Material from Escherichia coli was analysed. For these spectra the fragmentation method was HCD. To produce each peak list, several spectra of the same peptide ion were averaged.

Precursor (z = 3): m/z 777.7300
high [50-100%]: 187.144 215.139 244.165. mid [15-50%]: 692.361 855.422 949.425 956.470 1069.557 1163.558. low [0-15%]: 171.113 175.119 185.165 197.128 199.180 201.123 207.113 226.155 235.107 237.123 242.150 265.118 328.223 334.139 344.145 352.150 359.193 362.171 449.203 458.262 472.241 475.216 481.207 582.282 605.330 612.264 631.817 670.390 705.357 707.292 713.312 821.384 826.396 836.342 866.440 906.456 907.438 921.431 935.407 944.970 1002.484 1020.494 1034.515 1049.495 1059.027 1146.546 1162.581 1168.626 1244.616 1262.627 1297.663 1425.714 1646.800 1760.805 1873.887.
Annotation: 244.165: y2 | 359.193: y3 | 458.262: y4 | 605.330: y5 | 692.361: y6 | 855.422: y7 | 956.470: y8 | 1069.557: y9 | 1168.626: y10 | 1297.663: y11 | 1425.714: y12 | 944.970: y16++ | 1002.484: y17++ | 1059.027: y18++ | 215.139: b2 | 328.223: b3 | 906.456: b8 | 1034.515: b9 | 1163.558: b10 | 582.282: b10++ | 1262.627: b11 | 631.817: b11++ | 226.155: y2-H2O | 197.128: b2-H2O | 1244.616: b11-H2O | 187.144: a2 | 207.113: int SF-CO | 235.107: int SF | 237.123: int TY-CO | 265.118: int TY | 334.139: int TYS-H2O | 344.145: int LN[Deamidated]D | 352.150: int TYS | 362.171: int FVD | 449.203: int SFVD | 472.241: int LN[Deamidated]DK
Best match: TLLN[Deamidated]DKGYQEVITYSFVDPK (0.99)
Mods: deamidation on N4; Protein match: Phenylalanine--tRNA ligase beta subunit (pheT, P07395); Order not shown by the fragments: T1-L2, D5-Y8, P19-K20